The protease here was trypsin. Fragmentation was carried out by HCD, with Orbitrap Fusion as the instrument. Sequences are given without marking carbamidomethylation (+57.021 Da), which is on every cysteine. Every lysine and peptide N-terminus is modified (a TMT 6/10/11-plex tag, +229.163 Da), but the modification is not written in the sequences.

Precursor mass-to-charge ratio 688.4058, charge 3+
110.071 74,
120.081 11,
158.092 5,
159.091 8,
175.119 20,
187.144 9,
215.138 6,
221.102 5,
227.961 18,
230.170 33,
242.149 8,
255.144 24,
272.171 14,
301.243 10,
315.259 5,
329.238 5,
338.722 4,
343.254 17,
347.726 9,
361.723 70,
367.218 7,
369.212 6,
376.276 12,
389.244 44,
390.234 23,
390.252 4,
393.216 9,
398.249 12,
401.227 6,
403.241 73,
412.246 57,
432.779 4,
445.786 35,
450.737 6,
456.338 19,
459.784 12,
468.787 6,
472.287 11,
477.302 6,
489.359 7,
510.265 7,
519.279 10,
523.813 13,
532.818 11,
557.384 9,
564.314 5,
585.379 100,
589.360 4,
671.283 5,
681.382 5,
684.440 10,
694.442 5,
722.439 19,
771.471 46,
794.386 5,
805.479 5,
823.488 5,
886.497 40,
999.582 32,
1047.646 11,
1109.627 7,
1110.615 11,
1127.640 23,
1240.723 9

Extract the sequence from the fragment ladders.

Since the precursor at m/z 688.4058 has charge 3+, its neutral mass is 2062.196 Da.

The y ladder begins at 19.018 (water plus a proton) and is read from the C-terminus:
y1 175.119: +156.101 = R
y2 272.171: +97.052 = P
y4 472.287: +200.116 = a gap (could be L/I + S, or T + V, in either order)
y6 684.440: +212.153 = a gap (could be L/I + V, in either order)
y7 771.471: +87.031 = S
y8 886.497: +115.026 = D
y9 999.582: +113.085 = L/I
y10 1127.640: +128.058 = Q
y11 1240.723: +113.083 = L/I
Last y ion to whole peptide (MH+): 822.48 = an unresolved gap

b series read N-terminus first; origin at a proton (1.007):
b1 343.254: +342.247 = L/I with the terminal +229.16
b2 456.338: +113.084 = L/I
b3 585.379: +129.041 = E
b4 722.439: +137.060 = H
b5 823.488: +101.049 = T

Sequence with mass gaps: LLEHTLQLDS(212.153 Da)(200.116 Da)PR. Read L as L or I.

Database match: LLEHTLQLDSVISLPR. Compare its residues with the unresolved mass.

212.153: VI, 212.152 by calculation
200.116: SL, 200.116 by calculation
Whole peptide: calculated 2062.199 Da, measured 2062.196.

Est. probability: 0.98
Fragment annotation: 110.071 (immonium H) | 158.092 (y1-NH3) | 175.119 (y1) | 187.144 (int. TL-CO) | 215.138 (int. TL) | 230.170 (cleaved tag) | 242.149 (int. LQ) | 255.144 (y2-NH3) | 272.171 (y2) | 315.259 (a1) | 343.254 (b1) | 361.723 (b4++) | 403.241 (b5-H2O++) | 412.246 (b5++) | 456.338 (b2) | 459.784 (b6-H2O++) | 468.787 (b6++) | 472.287 (y4) | 523.813 (b7-H2O++) | 532.818 (b7++) | 557.384 (a3) | 585.379 (b3) | 589.360 (b8++) | 681.382 (b10-H2O++) | 684.440 (y6) | 694.442 (a4) | 722.439 (b4) | 771.471 (y7) | 805.479 (b5-H2O) | 823.488 (b5) | 886.497 (y8) | 999.582 (y9) | 1109.627 (y10-H2O) | 1110.615 (y10-NH3) | 1127.640 (y10) | 1240.723 (y11)